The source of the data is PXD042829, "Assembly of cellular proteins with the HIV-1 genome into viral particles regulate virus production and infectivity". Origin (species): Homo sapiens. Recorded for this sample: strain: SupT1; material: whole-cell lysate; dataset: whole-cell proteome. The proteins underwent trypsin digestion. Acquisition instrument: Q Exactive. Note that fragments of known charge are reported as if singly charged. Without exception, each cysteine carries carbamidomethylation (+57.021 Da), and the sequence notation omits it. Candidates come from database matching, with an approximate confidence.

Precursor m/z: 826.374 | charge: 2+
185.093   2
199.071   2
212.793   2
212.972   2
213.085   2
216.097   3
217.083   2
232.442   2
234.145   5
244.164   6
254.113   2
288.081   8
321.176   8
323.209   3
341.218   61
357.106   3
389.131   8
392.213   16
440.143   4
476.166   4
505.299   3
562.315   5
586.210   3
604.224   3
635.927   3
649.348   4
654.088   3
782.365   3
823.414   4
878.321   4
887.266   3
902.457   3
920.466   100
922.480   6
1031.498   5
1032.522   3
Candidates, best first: {"TN[Deamidated]GDSQQPSSSGLASSK": "95%"}
Elemental formula: C64H106N20O31 | Monoisotopic mass: 1650.7333 Da | Share of listed intensity explained: 62% | From protein: Nuclear pore complex protein Nup50 (NUP50, Q9UKX7) | Position in protein: 133-149 | Taxon: Homo sapiens | Order taken from the database: T1-N2, G3-D4, S16-K17
Matched peaks: int PS (185.093), b(2)-H2O (199.071), int SQ (216.097), b(2) (217.083), y(2) (234.145), int N[Deamidated]GD (288.081), y(3) (321.176), b(4) (389.131), y(4) (392.213), b(5) (476.166), y(5) (505.299), y(6) (562.315), b(6)-H2O (586.210), b(6) (604.224), y(7) (649.348), y(9) (823.414), y(10)-H2O (902.457), y(10) (920.466), y(11)-NH3 (1031.498)